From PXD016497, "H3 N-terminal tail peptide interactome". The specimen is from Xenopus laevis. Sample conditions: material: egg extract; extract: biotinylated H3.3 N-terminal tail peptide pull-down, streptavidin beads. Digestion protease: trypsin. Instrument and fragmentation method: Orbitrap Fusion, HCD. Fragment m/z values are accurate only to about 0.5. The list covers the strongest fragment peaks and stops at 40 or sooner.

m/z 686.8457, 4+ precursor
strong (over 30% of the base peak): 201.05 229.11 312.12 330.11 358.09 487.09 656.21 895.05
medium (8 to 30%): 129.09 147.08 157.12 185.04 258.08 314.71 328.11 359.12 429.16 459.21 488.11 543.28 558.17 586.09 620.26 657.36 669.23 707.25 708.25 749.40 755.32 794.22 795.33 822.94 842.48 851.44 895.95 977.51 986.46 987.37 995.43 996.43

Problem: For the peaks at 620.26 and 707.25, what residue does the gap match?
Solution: It works out to 86.99, which fits serine (S) (residue mass 87.03).

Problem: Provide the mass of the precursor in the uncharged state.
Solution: In daltons, 2743.354, from (m/z − 1.00728) × 4.

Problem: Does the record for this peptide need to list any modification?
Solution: Modifications to report: none.

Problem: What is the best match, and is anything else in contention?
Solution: ALKETLVGGSSGFSKENGSTSSSSAVEK
Conf.: 99%

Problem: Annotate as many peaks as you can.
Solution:
147.08 y1
620.26 y6
707.25 y7
794.22 y8
749.40 y15^2+
822.94 y16^2+
895.05 y18^2+
995.43 y21^2+
185.04 b2
543.28 b5
656.21 b6
755.32 b7
358.09 y3-17
429.16 y4-17
842.48 y17-18^2+
986.46 y21-18^2+
157.12 b3^2+ or a2
851.44 y17^2+ or b9-18
359.12 y3-17 isotope
657.36 b6 isotope
708.25 y7 isotope
795.33 y8 isotope

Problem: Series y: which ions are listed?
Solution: y1, y6, y7, y8, y15, y16, y18 and y21.